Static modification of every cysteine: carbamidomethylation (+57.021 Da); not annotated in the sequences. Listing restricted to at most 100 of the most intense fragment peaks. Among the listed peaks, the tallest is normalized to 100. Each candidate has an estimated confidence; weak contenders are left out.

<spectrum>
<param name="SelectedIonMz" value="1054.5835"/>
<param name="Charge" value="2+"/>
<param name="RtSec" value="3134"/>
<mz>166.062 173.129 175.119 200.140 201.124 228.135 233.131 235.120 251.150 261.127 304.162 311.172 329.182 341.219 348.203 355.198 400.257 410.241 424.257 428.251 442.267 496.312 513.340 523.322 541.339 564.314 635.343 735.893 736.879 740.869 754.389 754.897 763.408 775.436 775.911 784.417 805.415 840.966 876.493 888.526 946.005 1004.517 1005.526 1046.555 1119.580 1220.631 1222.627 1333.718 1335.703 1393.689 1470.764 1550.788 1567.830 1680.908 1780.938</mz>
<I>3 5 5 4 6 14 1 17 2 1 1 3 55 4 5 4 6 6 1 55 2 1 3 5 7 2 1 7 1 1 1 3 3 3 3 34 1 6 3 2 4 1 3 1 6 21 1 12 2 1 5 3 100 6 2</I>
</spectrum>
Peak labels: 175.119 (y1 +R), 304.162 (y2 +E), 564.314 (y4 +FI), 635.343 (y5 +A), 763.408 (y6 +Q), 876.493 (y7 +I), 1005.526 (y8 +E), 1119.580 (y9 +N), 1220.631 (y10 +T), 1333.718 (y11 +I), 1470.764 (y12 +H), 735.893 (y12²⁺), 1567.830 (y13 +P), 784.417 (y13²⁺), 1680.908 (y14 +I), 840.966 (y14²⁺), 201.124 (b2 +TV), 329.182 (b3 +Q), 428.251 (b4 +V), 541.339 (b5 +I), 775.436 (b7 +PH), 888.526 (b8 +I), 1550.788 (y13-NH3), 775.911 (y13-NH3²⁺), 946.005 (y16-NH3²⁺), 311.172 (b3-H2O), 410.241 (b4-H2O), 523.322 (b5-H2O), 173.129 (a2), 400.257 (a4), 513.340 (a5), 200.140 (int VQ-CO), 228.135 (int VQ), 235.120 (int PH), 251.150 (int HI), 341.219 (int QVI), 348.203 (int IPH)
Sequences that fit:
1) TVQVIPHITNEIQAFIER (almost certain)
PTMs: none | Intensity explained: 94% | Backbone bonds with an ion: 15 of 17 | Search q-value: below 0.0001 | Order taken from the database: T1-V2, F15-I16

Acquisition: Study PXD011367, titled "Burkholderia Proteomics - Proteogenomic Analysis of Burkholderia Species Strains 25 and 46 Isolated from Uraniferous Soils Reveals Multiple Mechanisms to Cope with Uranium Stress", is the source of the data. Taxonomy: Burkholderia sp. H5.7(2011). The sample: strain: SRS-46; genome: SAMN08567954; material: cells; treatment: untreated (no uranium); dose: 0 µM uranium; time: 1 day; medium: 4 M medium with 0.04% yeast extract. Digestion protease: trypsin. The peptides were measured on Q Exactive.